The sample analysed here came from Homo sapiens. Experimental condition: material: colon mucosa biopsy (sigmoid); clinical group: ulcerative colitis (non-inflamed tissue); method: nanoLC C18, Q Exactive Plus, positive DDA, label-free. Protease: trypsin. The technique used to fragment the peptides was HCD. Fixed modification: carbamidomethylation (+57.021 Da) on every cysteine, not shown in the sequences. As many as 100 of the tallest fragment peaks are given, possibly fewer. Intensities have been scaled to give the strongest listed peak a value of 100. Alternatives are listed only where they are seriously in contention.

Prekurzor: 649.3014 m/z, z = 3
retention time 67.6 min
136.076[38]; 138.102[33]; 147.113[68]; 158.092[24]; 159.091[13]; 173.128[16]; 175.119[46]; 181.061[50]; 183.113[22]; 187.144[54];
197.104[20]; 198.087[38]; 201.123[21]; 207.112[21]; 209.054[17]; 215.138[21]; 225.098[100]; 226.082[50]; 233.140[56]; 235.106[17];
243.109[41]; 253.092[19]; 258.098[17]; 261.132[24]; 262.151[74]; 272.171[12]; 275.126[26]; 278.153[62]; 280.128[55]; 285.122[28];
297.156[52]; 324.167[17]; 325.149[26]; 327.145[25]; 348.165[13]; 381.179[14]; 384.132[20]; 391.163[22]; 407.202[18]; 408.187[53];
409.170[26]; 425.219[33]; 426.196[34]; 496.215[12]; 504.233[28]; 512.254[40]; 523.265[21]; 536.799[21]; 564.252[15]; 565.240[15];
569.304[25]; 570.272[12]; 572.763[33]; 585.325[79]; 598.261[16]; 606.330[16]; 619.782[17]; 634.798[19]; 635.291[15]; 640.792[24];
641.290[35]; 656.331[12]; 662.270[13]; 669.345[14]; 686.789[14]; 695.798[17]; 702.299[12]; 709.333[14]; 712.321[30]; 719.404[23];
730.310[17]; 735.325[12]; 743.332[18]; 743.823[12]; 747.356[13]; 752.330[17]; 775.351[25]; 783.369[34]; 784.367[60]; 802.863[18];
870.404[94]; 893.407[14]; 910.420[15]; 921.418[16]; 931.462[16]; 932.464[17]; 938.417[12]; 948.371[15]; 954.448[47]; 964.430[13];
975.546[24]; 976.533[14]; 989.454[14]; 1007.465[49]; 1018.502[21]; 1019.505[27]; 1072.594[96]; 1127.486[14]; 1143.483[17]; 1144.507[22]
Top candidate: QNVTIMDHHSAAESFMK (0.99)
PTMs: none
Elemental formula: C82H128N24O27S2
Mass error: +0.1 ppm
Matched intensity: 37%
Bond coverage: 14 of 16
From protein: Nitric oxide synthase, inducible (NOS2, P35228)
Location: 429-445
Taxon: Homo sapiens
Neutral mass: 1944.882 Da
Fragment annotation: y1 147.113 | b2-H2O 225.098 | b2-NH3 226.082 | b2 243.109 | y2 278.153 | b3-H2O 324.167 | b3-NH3 325.149 | internal MDH 384.132 | y3 425.219 | b4-NH3 426.196 | y9^2 504.233 | y4 512.254 | y10-NH3^2 564.252 | y10^2 572.763 | y5 641.290 | b6-H2O 669.345 | y12-H2O^2 686.789 | y12^2 695.798 | y6 712.321 | y13-H2O^2 743.332 | y13-NH3^2 743.823 | y13^2 752.330 | y7 783.369 | b7-H2O 784.367 | y14^2 802.863 | y8 870.404 | b8-H2O 921.418 | y9-H2O 989.454 | y9 1007.465 | y10-NH3 1127.486 | y10 1144.507